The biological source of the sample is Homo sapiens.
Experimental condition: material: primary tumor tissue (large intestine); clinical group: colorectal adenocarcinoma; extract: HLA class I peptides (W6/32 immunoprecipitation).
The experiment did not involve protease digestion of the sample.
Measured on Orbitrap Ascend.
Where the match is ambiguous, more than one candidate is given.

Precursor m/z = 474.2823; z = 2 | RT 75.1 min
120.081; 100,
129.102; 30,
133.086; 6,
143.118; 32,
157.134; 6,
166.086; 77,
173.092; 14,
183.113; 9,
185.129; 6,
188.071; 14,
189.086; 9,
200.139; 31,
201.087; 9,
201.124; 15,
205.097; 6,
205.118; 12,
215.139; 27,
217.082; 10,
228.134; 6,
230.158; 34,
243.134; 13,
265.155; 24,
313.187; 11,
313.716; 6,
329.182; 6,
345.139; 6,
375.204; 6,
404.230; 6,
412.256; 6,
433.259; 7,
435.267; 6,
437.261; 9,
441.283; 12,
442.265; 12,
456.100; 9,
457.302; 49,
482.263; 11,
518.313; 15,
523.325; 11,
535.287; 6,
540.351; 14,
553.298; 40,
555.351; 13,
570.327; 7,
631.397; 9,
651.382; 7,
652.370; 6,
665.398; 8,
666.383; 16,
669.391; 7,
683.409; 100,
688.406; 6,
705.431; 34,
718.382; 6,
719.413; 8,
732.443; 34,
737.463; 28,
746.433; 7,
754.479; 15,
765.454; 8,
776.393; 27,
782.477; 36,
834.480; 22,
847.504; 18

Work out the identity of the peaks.
166.086 y1
265.155 y2
705.431 y6
834.480 y7
243.134 b2
442.265 b4
555.351 b5
683.409 b6
782.477 b7
375.204 y3-H2O
688.406 y6-NH3
665.398 b6-H2O
666.383 b6-NH3
765.454 b7-NH3
215.139 a2
754.479 a7
157.134 int. AL-CO
185.129 int. AL
200.139 int. KA
228.134 int. QV
313.187 int. ALQ
329.182 int. EKA
412.256 int. ALQV
441.283 int. KALQ
120.081 F immonium

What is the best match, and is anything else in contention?
LEKALQVF
Certainty: 99%

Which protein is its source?
Indoleamine 2,3-dioxygenase 1 (IDO1, P14902), residues 207 to 214.

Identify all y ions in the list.
y1, y2, y6 and y7.